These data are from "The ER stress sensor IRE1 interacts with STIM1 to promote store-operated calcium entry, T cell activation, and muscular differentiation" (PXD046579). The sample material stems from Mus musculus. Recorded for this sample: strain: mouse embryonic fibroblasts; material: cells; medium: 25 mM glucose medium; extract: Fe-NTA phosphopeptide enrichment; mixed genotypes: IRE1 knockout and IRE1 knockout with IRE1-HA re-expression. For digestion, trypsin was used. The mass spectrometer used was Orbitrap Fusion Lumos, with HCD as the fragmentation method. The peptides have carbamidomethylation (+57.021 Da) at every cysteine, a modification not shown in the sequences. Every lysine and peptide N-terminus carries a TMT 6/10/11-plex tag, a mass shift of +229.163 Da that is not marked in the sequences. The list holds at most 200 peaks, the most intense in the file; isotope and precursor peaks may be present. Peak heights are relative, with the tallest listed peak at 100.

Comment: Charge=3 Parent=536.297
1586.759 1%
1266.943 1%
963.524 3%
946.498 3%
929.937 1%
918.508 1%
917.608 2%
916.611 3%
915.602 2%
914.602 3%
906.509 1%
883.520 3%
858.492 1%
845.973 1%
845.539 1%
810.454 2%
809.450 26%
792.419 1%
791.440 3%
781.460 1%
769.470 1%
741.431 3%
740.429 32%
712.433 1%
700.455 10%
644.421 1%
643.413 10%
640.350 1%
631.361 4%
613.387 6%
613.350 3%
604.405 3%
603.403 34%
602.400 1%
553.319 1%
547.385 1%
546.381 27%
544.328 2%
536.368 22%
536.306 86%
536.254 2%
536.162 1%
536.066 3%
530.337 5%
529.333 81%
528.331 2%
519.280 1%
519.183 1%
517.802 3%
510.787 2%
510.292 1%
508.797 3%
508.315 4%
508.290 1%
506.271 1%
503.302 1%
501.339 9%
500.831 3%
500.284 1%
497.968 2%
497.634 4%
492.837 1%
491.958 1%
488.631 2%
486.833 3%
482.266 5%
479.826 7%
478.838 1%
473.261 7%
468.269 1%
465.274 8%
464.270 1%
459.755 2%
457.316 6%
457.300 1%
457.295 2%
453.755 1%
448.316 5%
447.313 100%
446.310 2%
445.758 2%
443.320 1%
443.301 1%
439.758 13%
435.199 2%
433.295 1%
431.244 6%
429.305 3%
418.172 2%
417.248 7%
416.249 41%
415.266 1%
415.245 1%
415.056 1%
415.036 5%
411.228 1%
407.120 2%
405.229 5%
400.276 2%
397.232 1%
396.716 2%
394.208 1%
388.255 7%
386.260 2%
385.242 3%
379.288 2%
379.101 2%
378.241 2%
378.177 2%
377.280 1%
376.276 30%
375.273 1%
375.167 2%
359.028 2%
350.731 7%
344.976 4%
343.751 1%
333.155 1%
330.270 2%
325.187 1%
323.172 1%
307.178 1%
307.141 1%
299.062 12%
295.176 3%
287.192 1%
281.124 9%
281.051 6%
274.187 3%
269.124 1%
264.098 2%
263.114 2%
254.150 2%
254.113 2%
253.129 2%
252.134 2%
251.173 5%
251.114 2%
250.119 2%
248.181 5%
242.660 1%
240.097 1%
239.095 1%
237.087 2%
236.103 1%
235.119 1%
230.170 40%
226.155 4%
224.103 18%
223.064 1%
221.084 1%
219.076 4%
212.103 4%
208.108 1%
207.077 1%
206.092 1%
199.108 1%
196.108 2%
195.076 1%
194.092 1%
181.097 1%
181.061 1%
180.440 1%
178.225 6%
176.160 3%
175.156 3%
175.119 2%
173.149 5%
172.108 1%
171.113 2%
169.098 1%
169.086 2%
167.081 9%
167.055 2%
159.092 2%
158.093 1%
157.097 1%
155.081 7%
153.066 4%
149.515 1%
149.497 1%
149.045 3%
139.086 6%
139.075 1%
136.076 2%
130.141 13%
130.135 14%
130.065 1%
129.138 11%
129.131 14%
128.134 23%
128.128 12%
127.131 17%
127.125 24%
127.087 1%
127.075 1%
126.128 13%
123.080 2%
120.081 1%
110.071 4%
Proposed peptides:
1) WLPNS[+79.9663]PGVAK (prob. 99%)
Elemental formula: C66[13C]8H118N15[15N]2O20P
Calculated monoisotopic mass: 1605.8686 Da
Cleavages seen: 8 of 9
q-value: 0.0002
Protein match: MAX gene-associated protein (Mga, A2AWL7)
Organism: Mus musculus
Neutral mass: 1605.869 Da
Residues whose order the peaks leave open: P3-N4
Peak identities:
mz,ion
447.313,y(2)
529.333,b(2)
416.249,b(1)
230.170,intact tag
603.403,y(4)
740.429,b(4)
376.276,y(1)
546.381,y(3)
809.450,b(5)-H3PO4
127.125,reporter ion
128.134,reporter ion
127.131,reporter ion
130.135,reporter ion
129.131,reporter ion
126.128,reporter ion
130.141,reporter ion
128.128,reporter ion
129.138,reporter ion
700.455,y(5)
501.339,a(2)
388.255,a(1)
350.731,y(5)++
155.081,int PG
530.337,b(2) isotope
448.316,y(2) isotope
212.103,int PN
883.520,y(7)-H3PO4
604.405,y(4) isotope
385.242,y(6)-H3PO4++
963.524,b(7)-H3PO4
741.431,b(4) isotope
429.305,y(2)-H2O
254.150,int PGV
379.101,int PNS[+79.9663]
159.092,immonium W
171.113,int VA
810.454,b(5)-H3PO4 isotope
377.280,y(1) isotope
547.385,y(3) isotope
712.433,a(4)
325.187,int LPN
157.097,int GV
906.509,b(6)-H3PO4
127.087,int PG-CO
769.470,y(6)-H3PO4